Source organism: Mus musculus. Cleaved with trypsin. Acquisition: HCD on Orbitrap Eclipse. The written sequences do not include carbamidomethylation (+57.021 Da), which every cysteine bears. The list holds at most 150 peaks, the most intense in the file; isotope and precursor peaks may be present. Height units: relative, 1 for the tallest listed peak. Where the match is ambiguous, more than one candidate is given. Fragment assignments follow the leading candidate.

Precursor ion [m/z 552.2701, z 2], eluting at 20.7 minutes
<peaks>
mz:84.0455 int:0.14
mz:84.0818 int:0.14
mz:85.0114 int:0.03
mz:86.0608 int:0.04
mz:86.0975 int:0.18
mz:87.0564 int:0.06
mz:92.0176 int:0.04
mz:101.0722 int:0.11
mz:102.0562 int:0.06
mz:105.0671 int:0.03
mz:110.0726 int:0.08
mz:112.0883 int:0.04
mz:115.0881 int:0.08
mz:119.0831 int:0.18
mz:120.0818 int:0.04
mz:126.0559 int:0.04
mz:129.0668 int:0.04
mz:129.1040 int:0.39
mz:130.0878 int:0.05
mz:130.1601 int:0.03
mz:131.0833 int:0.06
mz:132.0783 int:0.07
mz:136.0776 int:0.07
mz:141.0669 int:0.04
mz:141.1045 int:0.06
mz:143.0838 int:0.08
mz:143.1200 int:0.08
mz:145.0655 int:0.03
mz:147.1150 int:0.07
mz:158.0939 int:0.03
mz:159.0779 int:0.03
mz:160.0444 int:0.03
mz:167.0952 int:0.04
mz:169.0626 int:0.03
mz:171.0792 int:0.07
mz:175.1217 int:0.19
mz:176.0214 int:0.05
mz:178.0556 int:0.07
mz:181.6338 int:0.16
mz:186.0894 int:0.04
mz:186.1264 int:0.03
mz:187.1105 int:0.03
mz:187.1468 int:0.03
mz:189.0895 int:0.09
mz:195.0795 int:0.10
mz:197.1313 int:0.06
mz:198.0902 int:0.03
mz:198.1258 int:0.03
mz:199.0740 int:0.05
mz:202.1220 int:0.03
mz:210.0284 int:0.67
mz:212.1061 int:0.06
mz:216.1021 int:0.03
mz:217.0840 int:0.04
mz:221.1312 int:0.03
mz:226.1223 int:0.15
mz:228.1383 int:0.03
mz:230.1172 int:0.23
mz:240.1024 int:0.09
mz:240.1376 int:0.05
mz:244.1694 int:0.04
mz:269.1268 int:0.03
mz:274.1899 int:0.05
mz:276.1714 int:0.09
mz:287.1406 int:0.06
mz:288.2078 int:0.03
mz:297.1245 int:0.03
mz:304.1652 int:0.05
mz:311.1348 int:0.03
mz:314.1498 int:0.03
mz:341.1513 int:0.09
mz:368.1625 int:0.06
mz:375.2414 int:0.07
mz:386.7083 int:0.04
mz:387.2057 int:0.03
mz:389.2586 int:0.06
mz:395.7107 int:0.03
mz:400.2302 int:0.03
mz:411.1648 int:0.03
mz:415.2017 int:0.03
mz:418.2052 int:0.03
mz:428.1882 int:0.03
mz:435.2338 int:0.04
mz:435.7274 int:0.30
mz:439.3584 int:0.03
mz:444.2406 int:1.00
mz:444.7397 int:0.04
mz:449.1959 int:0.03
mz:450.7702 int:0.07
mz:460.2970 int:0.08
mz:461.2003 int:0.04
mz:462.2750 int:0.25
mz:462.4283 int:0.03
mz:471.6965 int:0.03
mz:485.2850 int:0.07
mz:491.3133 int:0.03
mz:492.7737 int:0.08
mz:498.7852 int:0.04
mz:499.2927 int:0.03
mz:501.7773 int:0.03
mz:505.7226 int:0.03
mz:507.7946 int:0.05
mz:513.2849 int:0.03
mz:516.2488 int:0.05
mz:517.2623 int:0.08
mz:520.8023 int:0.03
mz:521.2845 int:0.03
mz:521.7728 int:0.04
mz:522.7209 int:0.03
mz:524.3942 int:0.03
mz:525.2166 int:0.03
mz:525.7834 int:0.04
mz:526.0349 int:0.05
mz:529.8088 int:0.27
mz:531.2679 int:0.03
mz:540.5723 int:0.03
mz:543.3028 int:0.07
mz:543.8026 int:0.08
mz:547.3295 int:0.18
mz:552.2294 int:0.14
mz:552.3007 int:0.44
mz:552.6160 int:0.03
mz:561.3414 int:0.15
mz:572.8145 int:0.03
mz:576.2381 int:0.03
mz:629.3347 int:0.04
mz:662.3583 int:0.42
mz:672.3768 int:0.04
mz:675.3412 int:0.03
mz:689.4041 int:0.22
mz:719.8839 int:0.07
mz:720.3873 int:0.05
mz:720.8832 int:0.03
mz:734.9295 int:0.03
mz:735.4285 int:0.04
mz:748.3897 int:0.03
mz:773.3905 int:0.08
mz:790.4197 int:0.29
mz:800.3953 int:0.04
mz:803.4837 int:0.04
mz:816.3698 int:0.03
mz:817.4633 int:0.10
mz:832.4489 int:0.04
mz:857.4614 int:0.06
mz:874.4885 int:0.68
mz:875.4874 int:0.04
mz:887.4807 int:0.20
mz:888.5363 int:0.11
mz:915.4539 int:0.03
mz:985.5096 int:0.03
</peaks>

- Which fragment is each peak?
  - 175.1217: y1 +R
- 276.1714: y2 +T
- 389.2586: y3 +I
- 460.2970: y4 +A
- 547.3295: y5 +S
- 662.3583: y6 +D
- 790.4197: y7 +Q
- 395.7107: y7^2
- 887.4807: y8 +P
- 444.2406: y8^2
- 217.0840: b2 +ES
- 158.0939: y1-NH3
- 773.3905: y7-NH3
- 386.7083: y7-H2O^2
- 435.2338: y8-H2O^2
- 435.7274: y8-NH3^2
- 199.0740: b2-H2O
- 102.0562: a1
- 189.0895: a2
- 341.1513: internal PQD
- 428.1882: internal SPQD
- 84.0455: immonium E-H2O
- 86.0975: immonium L/I
- 101.0722: immonium Q
- 112.0883: immonium R-NH3
- 444.7397: y8^2 M+1

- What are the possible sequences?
  ESPQDSAITR - 0.99
Likely co-fragmented peptide: TQGQQVSSLR (2+), giving b2 230.1172, b3 287.1406, y2 288.2078, y3 375.2414, b4 415.2017, y4 462.2750, y5 561.3414, y6 689.4041, y7 817.4633, y8 874.4885